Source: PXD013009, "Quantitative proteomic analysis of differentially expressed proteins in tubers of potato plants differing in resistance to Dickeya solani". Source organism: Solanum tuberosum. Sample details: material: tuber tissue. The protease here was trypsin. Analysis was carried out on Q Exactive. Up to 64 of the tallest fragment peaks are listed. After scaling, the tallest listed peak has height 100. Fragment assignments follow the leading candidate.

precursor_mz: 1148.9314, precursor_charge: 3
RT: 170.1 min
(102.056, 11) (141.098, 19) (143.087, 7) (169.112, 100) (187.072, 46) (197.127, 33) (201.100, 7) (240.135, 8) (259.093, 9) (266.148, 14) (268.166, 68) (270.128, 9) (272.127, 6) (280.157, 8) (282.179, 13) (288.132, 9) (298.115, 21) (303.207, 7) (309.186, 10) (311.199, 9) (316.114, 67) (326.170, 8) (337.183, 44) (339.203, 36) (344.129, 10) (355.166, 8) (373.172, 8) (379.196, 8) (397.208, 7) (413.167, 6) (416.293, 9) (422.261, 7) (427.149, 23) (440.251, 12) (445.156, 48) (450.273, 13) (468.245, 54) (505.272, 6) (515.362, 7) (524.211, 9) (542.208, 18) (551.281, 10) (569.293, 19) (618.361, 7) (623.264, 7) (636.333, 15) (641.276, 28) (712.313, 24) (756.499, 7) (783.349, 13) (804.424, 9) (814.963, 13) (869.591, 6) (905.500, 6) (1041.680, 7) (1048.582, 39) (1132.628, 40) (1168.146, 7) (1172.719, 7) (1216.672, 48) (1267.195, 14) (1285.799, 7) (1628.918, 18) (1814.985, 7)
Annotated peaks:
a1 102.056
b2 187.072
int PV 197.127
int APA 240.135
int EE 259.093
int PAP 266.148
int PVA 268.166
int PAL 282.179
b3 316.114
int EPV 326.170
int PVAA 339.203
int PMD 344.129
int AAET 373.172
int EPVA 397.208
int GEEP 413.167
y3 416.293
b4-H2O 427.149
b4 445.156
int PAPAL 450.273
int PVAAE 468.245
int PAPAPA 505.272
y4 515.362
b5 542.208
int PVAAET 569.293
b6-H2O 623.264
b6 641.276
b7 712.313
b8 783.349
y14++ 814.963
y7 869.591
y9 1041.680
y19++ 1048.582
y21++ 1132.628
y22++ 1168.146
y10 1172.719
y23++ 1216.672
y24++ 1267.195
y11 1285.799
y14 1628.918
y16 1814.985
Proposed peptide: (ac)-SGEEPVAAETPAPAPALGEPMDIMTALQLVLRK
Reliability: 99%
Lower-ranked matches: none
Error: +1.3 ppm; Matched intensity: 70%; Bonds covered: 20 of 32; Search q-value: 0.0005; Protein match: 40S ribosomal protein S12 (KY290_010407, A0ABQ7VYB3); Location: 2-34; Measured neutral mass: 3443.772 Da; Stretches of unproven order: S1-G2, P13-A14, P15-L17, G18-E19, P20-D22, T25-A26, L27-L29, L31-K33